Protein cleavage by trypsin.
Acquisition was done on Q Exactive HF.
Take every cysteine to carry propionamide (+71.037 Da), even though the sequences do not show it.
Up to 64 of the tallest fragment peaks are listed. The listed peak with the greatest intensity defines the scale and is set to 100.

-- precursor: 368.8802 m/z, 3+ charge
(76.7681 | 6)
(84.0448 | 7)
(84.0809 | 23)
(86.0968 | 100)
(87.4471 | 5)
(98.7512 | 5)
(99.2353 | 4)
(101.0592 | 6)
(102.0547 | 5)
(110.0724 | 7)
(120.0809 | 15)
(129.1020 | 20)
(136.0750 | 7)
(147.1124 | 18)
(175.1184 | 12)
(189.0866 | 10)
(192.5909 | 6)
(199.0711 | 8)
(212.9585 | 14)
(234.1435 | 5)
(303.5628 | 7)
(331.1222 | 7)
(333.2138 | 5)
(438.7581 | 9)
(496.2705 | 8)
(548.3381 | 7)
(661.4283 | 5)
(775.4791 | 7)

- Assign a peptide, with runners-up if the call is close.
  IDTNLSKVSK - firm

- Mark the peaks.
  86.0968 immonium L/I | 84.0809 immonium K-17 | 129.1020 y(1)-18 | 147.1124 y(1) | 438.7581 y(8)^2 | 496.2705 y(9)^2 | 331.1222 internal DTN | 775.4791 y(7) | 548.3381 y(5) | 661.4283 y(6) | 234.1435 y(2) | 333.2138 y(3)

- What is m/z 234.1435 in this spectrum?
  m/z 234.1435 is due to y(2), that is, the last 2 residues (SK), charge 1+.